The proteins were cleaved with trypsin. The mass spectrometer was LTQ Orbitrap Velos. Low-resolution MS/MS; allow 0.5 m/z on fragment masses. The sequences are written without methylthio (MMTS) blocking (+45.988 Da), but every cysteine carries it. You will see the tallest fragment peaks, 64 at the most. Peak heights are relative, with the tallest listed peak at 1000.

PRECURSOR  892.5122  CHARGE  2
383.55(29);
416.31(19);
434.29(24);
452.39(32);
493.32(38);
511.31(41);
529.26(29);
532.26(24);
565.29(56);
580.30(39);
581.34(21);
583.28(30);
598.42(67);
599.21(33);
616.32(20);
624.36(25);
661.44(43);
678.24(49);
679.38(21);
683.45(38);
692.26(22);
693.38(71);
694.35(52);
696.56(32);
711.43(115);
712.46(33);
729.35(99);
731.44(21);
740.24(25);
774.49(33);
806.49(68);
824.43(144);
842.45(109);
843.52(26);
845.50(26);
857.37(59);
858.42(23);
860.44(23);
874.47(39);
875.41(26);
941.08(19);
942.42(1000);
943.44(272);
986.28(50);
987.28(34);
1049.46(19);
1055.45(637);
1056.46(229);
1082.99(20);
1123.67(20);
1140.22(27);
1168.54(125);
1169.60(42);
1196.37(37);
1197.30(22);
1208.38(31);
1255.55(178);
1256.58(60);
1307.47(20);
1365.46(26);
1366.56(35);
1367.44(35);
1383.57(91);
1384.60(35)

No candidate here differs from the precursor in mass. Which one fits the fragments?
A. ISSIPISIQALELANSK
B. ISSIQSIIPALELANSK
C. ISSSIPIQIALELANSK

B, that is, ISSIQSIIPALELANSK. Count of matched b and y ions: 8 for A, 16 for B and 6 for C.

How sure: 99%
Peak assignments: y5 at 532.26, y7 +LE at 774.49, y8 +A at 845.50, y9 +P at 942.42, y10 +I at 1055.45, y11 +I at 1168.54, y12 +S at 1255.55, y13 +Q at 1383.57, b5 at 529.26, b6 +S at 616.32, b7 +I at 729.35, b8 +I at 842.45, b11 +PAL at 1123.67, y13-NH3 at 1366.56, b5-H2O at 511.31, b7-H2O at 711.43, b8-H2O at 824.43, b8 13C at 843.52, y9 13C at 943.44, y10 13C at 1056.46, y11 13C at 1169.60, y12 13C at 1256.58, y13-NH3 13C at 1367.44, y13 13C at 1384.60